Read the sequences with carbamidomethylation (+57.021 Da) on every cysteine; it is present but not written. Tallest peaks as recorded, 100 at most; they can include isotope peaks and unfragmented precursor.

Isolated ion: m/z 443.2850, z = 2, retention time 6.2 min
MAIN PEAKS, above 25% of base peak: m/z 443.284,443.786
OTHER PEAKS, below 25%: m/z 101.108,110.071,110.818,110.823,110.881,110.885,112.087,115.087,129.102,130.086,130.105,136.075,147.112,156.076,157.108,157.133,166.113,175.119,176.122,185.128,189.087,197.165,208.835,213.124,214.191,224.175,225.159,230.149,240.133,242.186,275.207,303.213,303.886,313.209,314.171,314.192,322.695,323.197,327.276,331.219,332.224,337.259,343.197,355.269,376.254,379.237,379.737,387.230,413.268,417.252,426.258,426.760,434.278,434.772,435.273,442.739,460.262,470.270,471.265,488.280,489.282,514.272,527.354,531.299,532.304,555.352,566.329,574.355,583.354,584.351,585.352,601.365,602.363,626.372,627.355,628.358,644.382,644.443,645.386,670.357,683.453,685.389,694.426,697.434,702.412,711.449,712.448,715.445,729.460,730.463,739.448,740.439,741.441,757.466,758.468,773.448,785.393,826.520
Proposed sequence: KILAERR
Confidence: secure, 99%
Also possible: none
Modified residues: none; Theoretical neutral mass: 884.5556 Da; Error: -0.2 ppm; Intensity explained: 77%; Precursor neutral mass: 884.555 Da; Residues the ladder does not order: none
Identified fragments: 101.108 [a1] | 112.087 [imm. R-17] | 157.108 [y1-18] | 157.133 [int(LA-28)] | 175.119 [y1] | 176.122 [y1 iso1] | 185.128 [int(LA)] | 214.191 [a2] | 224.175 [b2-18] | 225.159 [b2-17] | 242.186 [b2] | 313.209 [y2-18] | 314.171 [int(LAE)] | 314.192 [y2-17] | 322.695 [y5^2+] | 323.197 [y5^2+ iso1] | 327.276 [a3] | 331.219 [y2] | 332.224 [y2 iso1] | 337.259 [b3-18] | 355.269 [b3] | 379.237 [y6^2+] | 379.737 [y6^2+ iso1] | 434.278 [precursor-18^2+] | 434.772 [precursor-17^2+] | 435.273 [precursor-17^2+ iso1] | 443.284 [precursor^2+] | 443.786 [precursor^2+ iso1] | 460.262 [y3] | 470.270 [int(LAER)] | 514.272 [y4-17] | 527.354 [a5] | 531.299 [y4] | 532.304 [y4 iso1] | 555.352 [b5] | 626.372 [y5-18] | 627.355 [y5-17] | 628.358 [y5-17 iso1] | 644.382 [y5] | 645.386 [y5 iso1] | 683.453 [a6] | 694.426 [b6-17] | 711.449 [b6] | 712.448 [b6 iso1] | 739.448 [y6-18] | 740.439 [y6-17] | 741.441 [y6-17 iso1] | 757.466 [y6] | 758.468 [y6 iso1]

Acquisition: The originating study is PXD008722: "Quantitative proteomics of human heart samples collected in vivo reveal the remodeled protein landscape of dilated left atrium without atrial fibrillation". Sample organism: Homo sapiens. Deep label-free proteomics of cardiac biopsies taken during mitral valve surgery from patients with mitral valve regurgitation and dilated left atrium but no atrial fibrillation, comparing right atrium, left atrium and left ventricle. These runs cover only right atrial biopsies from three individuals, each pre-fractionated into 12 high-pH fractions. Sample conditions: material: right atrium biopsy; clinical group: mitral valve regurgitation; fraction: 11. Digestion was done with trypsin. Spectra were acquired by HCD fragmentation; the instrument was Q Exactive.